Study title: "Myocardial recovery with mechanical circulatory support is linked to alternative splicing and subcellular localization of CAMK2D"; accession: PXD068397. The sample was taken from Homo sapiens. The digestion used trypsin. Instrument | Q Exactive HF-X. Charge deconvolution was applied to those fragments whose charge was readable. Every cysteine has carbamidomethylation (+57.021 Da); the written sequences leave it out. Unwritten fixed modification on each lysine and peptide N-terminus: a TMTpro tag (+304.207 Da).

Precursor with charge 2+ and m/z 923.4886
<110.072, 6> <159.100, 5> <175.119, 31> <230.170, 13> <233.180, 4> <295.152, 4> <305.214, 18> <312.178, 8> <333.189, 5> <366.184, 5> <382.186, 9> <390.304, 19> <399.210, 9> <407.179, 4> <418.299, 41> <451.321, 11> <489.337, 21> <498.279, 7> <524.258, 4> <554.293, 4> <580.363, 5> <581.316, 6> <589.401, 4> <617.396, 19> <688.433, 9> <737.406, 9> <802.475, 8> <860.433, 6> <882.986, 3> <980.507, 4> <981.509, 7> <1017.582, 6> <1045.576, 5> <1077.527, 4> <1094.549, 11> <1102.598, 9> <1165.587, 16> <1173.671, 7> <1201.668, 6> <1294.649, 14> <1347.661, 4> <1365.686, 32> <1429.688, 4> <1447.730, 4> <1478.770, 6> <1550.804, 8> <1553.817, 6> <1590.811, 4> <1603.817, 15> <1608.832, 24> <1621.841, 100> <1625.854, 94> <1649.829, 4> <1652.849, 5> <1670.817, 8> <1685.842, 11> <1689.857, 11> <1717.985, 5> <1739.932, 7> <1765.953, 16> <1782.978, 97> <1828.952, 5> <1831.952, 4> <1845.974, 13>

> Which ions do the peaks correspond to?
175.119 (y1), 312.178 (y2), 399.210 (y3), 498.279 (y4), 418.299 (b1), 489.337 (b2), 617.396 (b3), 688.433 (b4), 802.475 (b5), 1045.576 (b7), 1102.598 (b8), 1201.668 (b9), 295.152 (y2-NH3), 382.186 (y3-NH3), 581.316 (y5-CH4SO), 737.406 (y7-CH4SO), 980.507 (y9-CH4SO), 1094.549 (y10-CH4SO), 1165.587 (y11-CH4SO), 390.304 (a1), 589.401 (a3), 1017.582 (a7), 1173.671 (a9), 1845.974 (p), 110.072 (imm(H)), 305.214 (cleaved tag)

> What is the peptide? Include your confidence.
#1 LAQANGWGVM(ox)VSHR: very strong